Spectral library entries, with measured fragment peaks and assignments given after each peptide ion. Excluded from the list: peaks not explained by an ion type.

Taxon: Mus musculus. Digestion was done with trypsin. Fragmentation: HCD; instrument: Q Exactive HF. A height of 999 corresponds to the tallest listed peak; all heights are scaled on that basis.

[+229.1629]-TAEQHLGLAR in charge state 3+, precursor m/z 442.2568
143.118[145] internal LG-CO, 157.108[30] y(1)-H2O, 157.134[30] internal LA-CO, 158.092[271] y(1)-NH3, 171.113[208] internal LG
173.092[12] internal AE-CO, 175.119[628] y(1), 185.129[42] internal LA, 201.087[11] internal AE, 223.155[147] internal HL-CO
229.130[353] y(2)-NH3, 230.170[372] whole tag, 242.150[65] internal GLA, 246.156[84] y(2), 251.150[109] internal HL
266.125[14] internal QH, 284.197[92] internal LGL, 303.223[92] a(1), 308.172[27] internal HLG, 331.218[328] b(1)
342.214[50] y(3)-NH3, 355.234[30] internal LGLA, 359.240[40] y(3), 374.260[142] a(2), 384.245[35] b(2)-H2O
398.711[25] b(5)^2, 399.235[118] y(4)-NH3, 402.255[486] b(2), 416.262[832] y(4), 503.303[339] a(3)
512.320[44] y(5)-NH3, 529.346[707] y(5), 531.298[999] b(3), 631.362[305] a(4), 641.345[40] b(4)-H2O
642.329[12] b(4)-NH3, 649.378[15] y(6)-NH3, 659.357[618] b(4), 666.405[104] y(6), 777.436[14] y(7)-NH3
794.461[30] y(7), 796.416[14] b(5)
Chance of being right: 0.99

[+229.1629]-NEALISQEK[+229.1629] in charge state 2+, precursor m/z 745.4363
201.087[13] internal EA, 201.124[10] internal IS, 216.098[11] internal SQ, 230.170[999] whole tag, 316.218[103] a(1)
344.213[245] b(1), 345.141[14] internal SQE, 376.276[308] y(1), 445.261[230] a(2), 473.256[447] b(2)
487.310[11] y(2)-H2O, 505.319[135] y(2), 516.298[95] a(3), 527.267[18] b(3)-NH3, 544.293[589] b(3)
616.352[39] y(3)-NH3, 629.382[128] a(4), 633.377[111] y(3), 640.352[28] b(4)-NH3, 657.378[567] b(4)
702.399[29] y(4)-H2O, 703.382[12] y(4)-NH3, 720.410[367] y(4), 742.468[34] a(5), 770.461[225] b(5)
833.494[162] y(5), 839.483[16] b(6)-H2O, 857.494[68] b(6), 946.578[76] y(6), 967.541[45] b(7)-H2O
985.550[38] b(7), 1017.615[64] y(7), 1114.592[50] b(8), 1146.656[16] y(8)
Chance of being right: 0.99